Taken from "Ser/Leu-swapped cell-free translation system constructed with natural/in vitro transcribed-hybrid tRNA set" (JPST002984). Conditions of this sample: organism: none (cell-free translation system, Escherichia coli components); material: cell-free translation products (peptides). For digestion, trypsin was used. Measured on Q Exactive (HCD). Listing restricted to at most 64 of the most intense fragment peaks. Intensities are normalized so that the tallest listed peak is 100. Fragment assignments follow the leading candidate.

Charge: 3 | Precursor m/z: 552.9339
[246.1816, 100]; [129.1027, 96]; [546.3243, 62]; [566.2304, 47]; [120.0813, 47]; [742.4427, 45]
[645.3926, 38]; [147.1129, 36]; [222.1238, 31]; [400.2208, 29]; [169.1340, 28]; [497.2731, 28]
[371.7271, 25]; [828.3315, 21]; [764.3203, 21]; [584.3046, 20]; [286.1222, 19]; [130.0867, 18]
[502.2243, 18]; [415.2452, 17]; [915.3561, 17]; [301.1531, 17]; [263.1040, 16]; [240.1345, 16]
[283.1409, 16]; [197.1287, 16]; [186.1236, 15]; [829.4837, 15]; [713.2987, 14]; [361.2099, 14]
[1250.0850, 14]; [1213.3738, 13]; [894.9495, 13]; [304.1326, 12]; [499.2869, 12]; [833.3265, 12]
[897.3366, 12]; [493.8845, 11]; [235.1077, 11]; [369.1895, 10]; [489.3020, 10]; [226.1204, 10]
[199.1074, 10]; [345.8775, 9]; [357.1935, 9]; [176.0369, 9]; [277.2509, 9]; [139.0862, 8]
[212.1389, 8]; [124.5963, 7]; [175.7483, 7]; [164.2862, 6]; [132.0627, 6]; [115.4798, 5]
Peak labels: 147.1129 y1 +K; 246.1816 y2 +V; 361.2099 y3 +D; 489.3020 y4 +K; 546.3243 y5 +G; 645.3926 y6 +V; 742.4427 y7 +P; 371.7271 y7^2; 829.4837 y8 +S; 415.2452 y8^2; 176.0369 b1 +[+27.9949]-M[+15.9949]; 304.1326 b2 +K; 566.2304 b4 +FD; 713.2987 b5 +F; 828.3315 b6 +D; 915.3561 b7 +S; 129.1027 y1-H2O; 130.0867 y1-NH3; 240.1345 b2-CH4SO; 286.1222 b2-H2O; 897.3366 b7-H2O; 169.1340 int(PV-CO); 186.1236 int(GK); 197.1287 int(PV); 235.1077 int(FD-CO); 263.1040 int(FD); 301.1531 int(GKD); 400.2208 int(VGKD); 497.2731 int(PVGKD); 120.0813 imm(F)
Proposed peptide: [+27.9949]-M[+15.9949]KFDFDSPVGKDVK - 90%
Modified residues: formylation on the N-terminus and oxidation on M1; Calculated monoisotopic mass: 1655.7865 Da; Cleavages seen: 12 of 13; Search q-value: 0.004; Measured neutral mass: 1655.780 Da; Order taken from the database: F3-D4